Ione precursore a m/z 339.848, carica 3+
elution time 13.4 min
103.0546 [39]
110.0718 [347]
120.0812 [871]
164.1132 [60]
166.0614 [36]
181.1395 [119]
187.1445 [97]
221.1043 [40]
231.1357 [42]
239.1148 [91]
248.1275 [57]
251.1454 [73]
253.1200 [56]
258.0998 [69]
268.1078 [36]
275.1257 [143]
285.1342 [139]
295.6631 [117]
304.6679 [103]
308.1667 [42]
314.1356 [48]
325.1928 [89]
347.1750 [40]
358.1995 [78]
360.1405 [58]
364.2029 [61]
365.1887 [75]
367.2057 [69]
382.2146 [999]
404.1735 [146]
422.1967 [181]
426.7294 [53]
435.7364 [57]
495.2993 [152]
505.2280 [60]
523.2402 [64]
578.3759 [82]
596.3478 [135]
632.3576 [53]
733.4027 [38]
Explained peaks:
y(1): 181.1395
y(3): 325.1928
y(4): 382.2146
y(5): 495.2993
y(6): 596.3478
y(7): 733.4027
y(7)(2+): 367.2057
y(8)(2+): 435.7364
b(2): 285.1342
b(3): 422.1967
b(4): 523.2402
b(6)(2+): 347.1750
y(1)-NH3: 164.1132
y(2)-NH3: 251.1454
y(3)-NH3: 308.1667
y(4)-H2O: 364.2029
y(4)-NH3: 365.1887
y(7)-H2O(2+): 358.1995
y(8)-H2O(2+): 426.7294
b(4)-H2O: 505.2280
b(4)-H2O(2+): 253.1200
internal HT-H2O: 221.1043
internal HT: 239.1148
internal HH: 275.1257
H immonium: 110.0718
F immonium: 120.0812
Suggested sequence: FHHTIGGSR(+6.02) 0.99
Modifications: a heavy SILAC label on R9
Calculated monoisotopic mass: 1016.5247 Da
Intensity explained: 81%
Bond coverage: 7 of 8
Organism: Homo sapiens
Observed mass: 1016.522 Da
Residues whose order the peaks leave open: G7-S8

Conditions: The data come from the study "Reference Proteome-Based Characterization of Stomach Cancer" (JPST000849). The sample comes from Homo sapiens. The sample: strain: SNU-1; material: cells; health: stomach cancer; fraction: fraction 7. Digestion enzyme: trypsin. Acquisition details: instrument Q Exactive, fragmentation HCD.